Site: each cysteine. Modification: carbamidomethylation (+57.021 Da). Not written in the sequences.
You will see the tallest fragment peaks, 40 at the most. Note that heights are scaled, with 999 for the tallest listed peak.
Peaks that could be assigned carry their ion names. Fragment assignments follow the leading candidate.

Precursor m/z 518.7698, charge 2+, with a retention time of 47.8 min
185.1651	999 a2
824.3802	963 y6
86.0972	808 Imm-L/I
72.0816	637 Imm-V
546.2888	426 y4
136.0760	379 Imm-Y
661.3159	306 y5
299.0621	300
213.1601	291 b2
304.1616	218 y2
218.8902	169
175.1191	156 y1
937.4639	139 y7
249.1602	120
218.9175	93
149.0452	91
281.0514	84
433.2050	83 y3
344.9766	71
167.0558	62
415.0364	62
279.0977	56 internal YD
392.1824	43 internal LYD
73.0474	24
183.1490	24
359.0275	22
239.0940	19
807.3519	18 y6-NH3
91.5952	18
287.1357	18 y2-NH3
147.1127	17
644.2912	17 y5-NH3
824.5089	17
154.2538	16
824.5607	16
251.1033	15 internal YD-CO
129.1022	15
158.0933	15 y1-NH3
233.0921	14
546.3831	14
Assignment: VLYDLEER
Estimated confidence: confident, 99%
Modified residues: none
Molecular formula: C46H73N11O16
Monoisotopic mass: 1035.5237 Da
Precursor mass error: +1.3 ppm
Share of listed intensity explained: 82%
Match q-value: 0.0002
Order taken from the database: none

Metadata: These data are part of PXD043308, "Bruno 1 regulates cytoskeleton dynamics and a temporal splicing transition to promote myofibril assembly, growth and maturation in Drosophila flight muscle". Sample: Drosophila melanogaster. Sample conditions: material: flight muscle. Proteins were cut into peptides with trypsin. The mass spectrometer used was Q Exactive HF, with HCD as the fragmentation method.